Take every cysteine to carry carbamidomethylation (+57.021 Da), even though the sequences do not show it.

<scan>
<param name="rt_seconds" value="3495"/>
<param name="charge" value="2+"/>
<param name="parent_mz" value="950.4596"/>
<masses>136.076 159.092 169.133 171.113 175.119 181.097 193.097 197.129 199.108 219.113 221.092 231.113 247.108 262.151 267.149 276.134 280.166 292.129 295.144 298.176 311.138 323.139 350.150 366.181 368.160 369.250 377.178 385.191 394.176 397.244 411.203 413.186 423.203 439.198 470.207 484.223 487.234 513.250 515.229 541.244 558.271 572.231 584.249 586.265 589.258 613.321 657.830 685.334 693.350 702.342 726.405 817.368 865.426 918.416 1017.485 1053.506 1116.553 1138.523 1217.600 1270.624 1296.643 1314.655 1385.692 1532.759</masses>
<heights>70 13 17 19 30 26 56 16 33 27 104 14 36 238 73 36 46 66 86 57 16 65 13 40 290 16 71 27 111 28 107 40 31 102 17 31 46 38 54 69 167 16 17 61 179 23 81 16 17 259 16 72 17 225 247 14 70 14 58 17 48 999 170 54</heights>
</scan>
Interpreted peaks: {"175.12": "y1", "262.15": "y2", "377.18": "y3", "589.26": "y5", "702.34": "y6", "817.37": "y7", "918.42": "y8", "1017.49": "y9", "1116.55": "y10", "1217.60": "y11", "1314.66": "y12", "657.83": "y12²⁺", "1385.69": "y13", "693.35": "y13²⁺", "1532.76": "y14", "221.09": "b2", "368.16": "b3", "515.23": "b4", "586.27": "b5", "572.23": "y5-NH3", "1296.64": "y12-H2O", "350.15": "b3-H2O", "865.43": "b8-H2O", "193.10": "a2", "487.23": "a4", "558.27": "a5", "171.11": "int(PT-CO)", "181.10": "int(PT-H2O)", "199.11": "int(PT)", "219.11": "int(FA)", "267.15": "int(FF-CO)", "280.17": "int(PTV-H2O)", "295.14": "int(FF)", "298.18": "int(PTV)", "311.14": "int(YF)", "366.18": "int(FFA)", "397.24": "int(PTVV)", "613.32": "int(PTVVTD)", "136.08": "imm Y"}
Sequence: GYFFAPTVVTDLPDDSR
Confidence: 99%
Elemental formula: C87H126N20O28 | Monoisotopic mass: 1898.9050 Da | Precursor error: -0.2 ppm | Explained intensity: 82% | Protein match: NAD-dependent succinate-semialdehyde dehydrogenase (gabD4, Q0JZI5) | Protein positions: 359-375

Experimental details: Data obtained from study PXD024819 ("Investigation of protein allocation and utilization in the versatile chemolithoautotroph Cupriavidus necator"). This sample is of Cupriavidus necator H16 origin. Recorded for this sample: strain: H16 (DSM 428); genome: GCA_000009285.2; material: whole cells; setting: chemostat steady state; medium: minimal medium, ammonium limitation (fructose carbon source); dilution rate: 0.20 per hour. Proteins were cut into peptides with trypsin. Fragment spectra were generated by HCD and measured on Q Exactive HF.